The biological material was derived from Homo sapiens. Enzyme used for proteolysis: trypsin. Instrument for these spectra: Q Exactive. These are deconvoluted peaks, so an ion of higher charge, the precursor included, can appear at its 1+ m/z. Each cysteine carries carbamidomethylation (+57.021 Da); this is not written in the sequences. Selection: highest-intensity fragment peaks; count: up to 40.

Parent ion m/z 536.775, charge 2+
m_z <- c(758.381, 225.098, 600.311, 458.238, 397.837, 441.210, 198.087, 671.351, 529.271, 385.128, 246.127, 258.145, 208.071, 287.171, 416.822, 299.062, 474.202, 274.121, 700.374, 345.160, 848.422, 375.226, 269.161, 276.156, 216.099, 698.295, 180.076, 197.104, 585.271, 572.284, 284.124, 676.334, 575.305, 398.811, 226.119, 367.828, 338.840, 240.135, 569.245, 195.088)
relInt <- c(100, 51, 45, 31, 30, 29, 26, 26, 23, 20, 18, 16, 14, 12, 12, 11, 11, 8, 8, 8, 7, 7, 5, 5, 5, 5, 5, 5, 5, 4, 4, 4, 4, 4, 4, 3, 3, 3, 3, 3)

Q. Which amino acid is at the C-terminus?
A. R, arginine.

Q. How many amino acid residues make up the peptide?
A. A total of 12 residues.

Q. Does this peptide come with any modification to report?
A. None.

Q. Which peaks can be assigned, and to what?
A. b3-H2O (198.087); b3 (216.099); int(APG) (226.119); int(AAP) (240.135); int(VSA) (258.145); int(PGE) (284.124); y4-NH3 (441.210); y4 (458.238); y5 (529.271); y6 (600.311); y7 (671.351); y8 (758.381)

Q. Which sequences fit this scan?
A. ASGVSAAAPGER, very strong, 99%

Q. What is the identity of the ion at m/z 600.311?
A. m/z 600.311 is due to y6, that is, the last 6 residues (AAPGER), charge 1+.

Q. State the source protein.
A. Isoform 2 of Negative elongation factor B (NELFB, Q8WX92-2), residues 22 to 33.